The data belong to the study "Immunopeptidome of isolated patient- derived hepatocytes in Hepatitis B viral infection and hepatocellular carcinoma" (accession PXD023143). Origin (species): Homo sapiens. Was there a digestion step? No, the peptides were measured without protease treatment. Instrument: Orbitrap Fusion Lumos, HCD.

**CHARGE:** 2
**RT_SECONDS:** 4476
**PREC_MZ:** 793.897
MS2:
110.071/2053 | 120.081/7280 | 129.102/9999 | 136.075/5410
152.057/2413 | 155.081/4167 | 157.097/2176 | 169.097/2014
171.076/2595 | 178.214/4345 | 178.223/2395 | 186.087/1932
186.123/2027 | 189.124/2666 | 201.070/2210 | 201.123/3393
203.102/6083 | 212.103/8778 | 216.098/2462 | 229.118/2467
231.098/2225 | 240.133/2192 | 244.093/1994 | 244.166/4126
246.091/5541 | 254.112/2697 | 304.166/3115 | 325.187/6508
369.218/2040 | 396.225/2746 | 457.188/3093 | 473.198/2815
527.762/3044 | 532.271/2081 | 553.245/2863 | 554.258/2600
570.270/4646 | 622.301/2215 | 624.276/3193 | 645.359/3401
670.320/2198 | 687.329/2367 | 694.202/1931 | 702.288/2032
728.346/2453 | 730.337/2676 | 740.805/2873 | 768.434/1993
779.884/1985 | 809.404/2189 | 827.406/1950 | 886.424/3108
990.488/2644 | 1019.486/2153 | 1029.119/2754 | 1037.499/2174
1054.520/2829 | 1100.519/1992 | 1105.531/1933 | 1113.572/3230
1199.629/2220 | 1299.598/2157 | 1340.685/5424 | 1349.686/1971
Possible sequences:
* MNPNIASVQTNEVGL (confidence 0.99)
Mods: none; Elemental formula: C66H111N19O24S; Theoretical neutral mass: 1585.7770 Da; Bonds covered: 7 of 14; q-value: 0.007; Protein: Carbamoyl-phosphate synthase [ammonia], mitochondrial (CPS1, P31327); Location: 462-476; Organism: Homo sapiens; Neutral mass: 1585.779 Da; Residues whose order the peaks leave open: M1-N2, P3-N4, A6-S7, Q9-E12, G14-L15
Matched peaks: b2+ 246.091; b5+ 570.270; y11-NH3+ 1113.572; b6-NH3+ 624.276; b4+ 457.188; b5-NH3+ 553.245; y2+ 189.124; b7+ 728.346; b8-H2O+ 809.404; b12+ 1299.598; b8+ 827.406